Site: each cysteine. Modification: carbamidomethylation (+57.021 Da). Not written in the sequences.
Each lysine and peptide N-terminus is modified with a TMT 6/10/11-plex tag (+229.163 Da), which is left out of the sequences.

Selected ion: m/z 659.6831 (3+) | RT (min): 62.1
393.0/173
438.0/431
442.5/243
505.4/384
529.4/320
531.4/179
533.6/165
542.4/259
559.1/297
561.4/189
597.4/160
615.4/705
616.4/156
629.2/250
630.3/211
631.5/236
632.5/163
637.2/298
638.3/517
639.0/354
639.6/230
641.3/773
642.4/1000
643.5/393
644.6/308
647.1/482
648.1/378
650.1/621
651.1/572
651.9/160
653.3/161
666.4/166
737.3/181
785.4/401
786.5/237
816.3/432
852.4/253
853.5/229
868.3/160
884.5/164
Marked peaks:
442.5,y4+
529.4,y5+
542.4,b3+
666.4,y6+
785.4,b5+
786.5,b5+ isotope
852.4,y8+
884.5,b6+
Peptide call: SPQQDVQIDAHSLGPR [99%]
Chemical formula: C81[13C]4H138N25[15N]O28 | Theoretical neutral mass: 1976.0278 Da | Backbone bonds with an ion: 7 of 15 | Organism: Synechococcus elongatus

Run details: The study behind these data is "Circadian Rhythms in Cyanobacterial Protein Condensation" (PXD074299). The sample derives from Synechococcus elongatus PCC 7942 = FACHB-805. Conditions of this sample: strain: PCC 7942; time: dawn; extract: soluble supernatant fraction. The proteins had been digested by trypsin. Acquisition: CID on Orbitrap Fusion Lumos. Fragments were measured at unit resolution, so match them within 0.5 m/z.